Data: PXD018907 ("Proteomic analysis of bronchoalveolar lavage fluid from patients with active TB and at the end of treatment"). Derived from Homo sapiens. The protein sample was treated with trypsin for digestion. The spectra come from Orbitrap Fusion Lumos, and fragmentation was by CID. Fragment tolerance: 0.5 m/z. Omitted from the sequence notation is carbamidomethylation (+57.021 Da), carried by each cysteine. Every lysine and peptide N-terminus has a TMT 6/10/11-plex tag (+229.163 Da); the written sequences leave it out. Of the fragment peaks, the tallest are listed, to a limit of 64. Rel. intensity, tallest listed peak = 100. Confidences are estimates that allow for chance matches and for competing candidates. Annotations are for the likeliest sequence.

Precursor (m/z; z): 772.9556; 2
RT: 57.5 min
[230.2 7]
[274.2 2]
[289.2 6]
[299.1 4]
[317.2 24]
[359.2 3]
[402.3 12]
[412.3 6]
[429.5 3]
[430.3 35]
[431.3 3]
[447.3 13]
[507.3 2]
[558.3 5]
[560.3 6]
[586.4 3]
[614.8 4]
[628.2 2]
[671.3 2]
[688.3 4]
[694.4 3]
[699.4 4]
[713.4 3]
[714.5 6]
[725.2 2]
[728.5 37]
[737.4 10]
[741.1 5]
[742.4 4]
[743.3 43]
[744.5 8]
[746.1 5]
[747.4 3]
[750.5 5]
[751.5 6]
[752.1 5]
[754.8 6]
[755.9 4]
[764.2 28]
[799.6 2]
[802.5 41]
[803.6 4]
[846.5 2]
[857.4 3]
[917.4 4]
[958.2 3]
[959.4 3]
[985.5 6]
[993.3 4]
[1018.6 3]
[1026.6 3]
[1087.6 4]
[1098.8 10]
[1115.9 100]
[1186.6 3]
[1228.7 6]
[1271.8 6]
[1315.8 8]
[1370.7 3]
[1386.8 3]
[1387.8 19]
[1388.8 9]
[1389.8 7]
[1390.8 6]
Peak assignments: 447.3: y2, 560.3: y3, 688.3: y4, 802.5: y5, 917.4: y6, 1018.6: y7, 1115.9: y8, 558.3: y8 2+, 1228.7: y9, 614.8: y9 2+, 317.2: b1, 430.3: b2, 628.2: b4, 743.3: b5, 857.4: b6, 985.5: b7, 1098.8: b8, 728.5: b9 2+, 412.3: b2-H2O, 289.2: a1, 402.3: a2, 764.2: precursor-H2O 2+, 431.3: b2 M+1, 744.5: b5 M+1, 803.6: y5 M+1
Ranking:
* SIPTDNQIKA | confident, 99%
Molecular formula: C62[13C]8H119N15[15N]2O21
Calculated mass: 1543.8976 Da
Intensity explained: 69%
Bond coverage: 9 of 9
Protein match: NAD(P)H dehydrogenase [quinone] 1 (NQO1, P15559)
Location: 263-272
Taxon: Homo sapiens
Measured neutral mass: 1543.897 Da
Termini: one end was not made by the enzyme
Order taken from the database: none